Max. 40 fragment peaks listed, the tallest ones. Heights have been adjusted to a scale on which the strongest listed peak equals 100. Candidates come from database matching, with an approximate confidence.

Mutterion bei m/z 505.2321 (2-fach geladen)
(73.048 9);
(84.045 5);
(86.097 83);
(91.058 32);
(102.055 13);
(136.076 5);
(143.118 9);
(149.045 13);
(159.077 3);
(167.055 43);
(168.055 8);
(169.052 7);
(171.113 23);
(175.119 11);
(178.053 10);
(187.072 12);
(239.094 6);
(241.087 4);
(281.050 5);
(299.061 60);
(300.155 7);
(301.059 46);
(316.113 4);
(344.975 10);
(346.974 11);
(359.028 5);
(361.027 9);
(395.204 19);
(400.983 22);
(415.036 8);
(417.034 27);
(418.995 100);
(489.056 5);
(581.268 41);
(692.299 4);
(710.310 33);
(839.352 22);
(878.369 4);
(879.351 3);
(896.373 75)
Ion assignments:
175.119 → y1 +R
395.204 → y3 +GY
581.268 → y5 +GE
710.310 → y6 +E
839.352 → y7 +E
896.373 → y8 +G
171.113 → b2 +LG
300.155 → b3 +E
692.299 → y6-H2O
878.369 → y8-H2O
879.351 → y8-NH3
143.118 → a2
159.077 → int GE-CO
187.072 → int GE
316.113 → int GEE
84.045 → imm E-H2O
86.097 → imm L/I
102.055 → imm E
136.076 → imm Y
Shortlist: {"LGEEGEGYR": "99%"}
Mods: none
Elemental formula: C42H64N12O17
Calculated monoisotopic mass: 1008.4512 Da
Error: -1.6 ppm
Order taken from the database: G5-E6, G7-Y8

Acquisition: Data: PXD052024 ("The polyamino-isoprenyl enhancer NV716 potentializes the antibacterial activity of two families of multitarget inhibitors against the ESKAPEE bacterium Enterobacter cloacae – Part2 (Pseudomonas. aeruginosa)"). Derived from Pseudomonas aeruginosa BWHPSA046. The sample: strain: PAO1; material: total cell lysate; extract: streptavidin enrichment of desthiobiotin-clicked proteins. The enzyme used for digestion was trypsin. The instrument was Q Exactive Plus. Fragment peaks have been charge-reduced to 1+ wherever their charge could be determined.